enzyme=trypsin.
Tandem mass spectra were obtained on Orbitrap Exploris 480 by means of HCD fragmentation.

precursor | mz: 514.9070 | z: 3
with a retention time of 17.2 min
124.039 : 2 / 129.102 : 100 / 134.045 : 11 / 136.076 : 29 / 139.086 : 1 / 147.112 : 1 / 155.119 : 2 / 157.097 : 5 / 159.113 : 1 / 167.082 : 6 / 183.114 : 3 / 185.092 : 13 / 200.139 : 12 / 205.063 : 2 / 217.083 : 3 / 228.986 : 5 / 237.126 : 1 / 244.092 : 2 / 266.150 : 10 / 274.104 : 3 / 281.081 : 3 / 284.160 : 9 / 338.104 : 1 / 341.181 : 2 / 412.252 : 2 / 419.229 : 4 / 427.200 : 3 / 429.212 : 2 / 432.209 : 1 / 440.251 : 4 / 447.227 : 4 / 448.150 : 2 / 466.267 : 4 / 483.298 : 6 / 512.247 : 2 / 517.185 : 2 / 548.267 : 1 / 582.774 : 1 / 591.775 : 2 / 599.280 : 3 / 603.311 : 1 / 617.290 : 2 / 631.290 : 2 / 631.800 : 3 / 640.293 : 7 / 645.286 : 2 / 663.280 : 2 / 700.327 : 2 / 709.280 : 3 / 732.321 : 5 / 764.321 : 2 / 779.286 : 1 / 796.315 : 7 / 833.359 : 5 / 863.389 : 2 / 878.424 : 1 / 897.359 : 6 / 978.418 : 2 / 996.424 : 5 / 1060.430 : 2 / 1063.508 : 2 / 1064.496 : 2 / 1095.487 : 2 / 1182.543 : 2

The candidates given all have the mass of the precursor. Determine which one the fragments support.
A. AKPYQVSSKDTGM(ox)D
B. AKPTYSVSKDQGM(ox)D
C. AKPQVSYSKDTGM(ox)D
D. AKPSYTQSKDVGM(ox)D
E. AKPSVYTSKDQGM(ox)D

Choose E, AKPSVYTSKDQGM(ox)D.

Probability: 0.99
Peak assignments:
y1: 134.045
y2: 281.081
y3: 338.104
y6: 709.280
y7: 796.315
y8: 897.359
y9: 1060.430
b2: 200.139
b5: 483.298
b11 2+: 603.311
y2-CH4SO: 217.083
y3-CH4SO: 274.104
y4-H2O: 448.150
y5-CH4SO: 517.185
y6-CH4SO: 645.286
y7-CH4SO: 732.321
y7-NH3: 779.286
y8-CH4SO: 833.359
y9-CH4SO: 996.424
y12-H2O 2+: 663.280
b2-NH3: 183.114
b5-NH3: 466.267
int. PSV-H2O: 266.150
int. PSV: 284.160
int. KPSV: 412.252
int. KDQG: 429.212
int. TSKD: 432.209
int. PSVY: 447.227
immonium Y: 136.076